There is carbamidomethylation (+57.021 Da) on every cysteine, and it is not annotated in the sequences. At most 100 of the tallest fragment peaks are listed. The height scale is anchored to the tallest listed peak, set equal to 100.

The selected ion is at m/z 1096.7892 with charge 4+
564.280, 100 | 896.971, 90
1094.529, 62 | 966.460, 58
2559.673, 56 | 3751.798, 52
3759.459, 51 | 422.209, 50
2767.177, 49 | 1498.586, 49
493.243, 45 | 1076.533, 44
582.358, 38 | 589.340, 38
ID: LQINLVVEDEKISVADLEEEIQEFEDYVQSTDVAAM(+15.99)QK (confidence 60%)
Measured neutral mass: 4383.128 Da
Ion assignments: 422.21 (y3), 493.24 (y4), 564.28 (y5), 582.36 (b5), 966.46 (y9), 1094.53 (y10)

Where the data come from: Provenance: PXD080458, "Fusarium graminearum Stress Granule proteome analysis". The sample comes from Fusarium graminearum. The sample: extract: stress granule-enriched fraction. The protein sample was treated with trypsin for digestion. Instrument used: Q Exactive.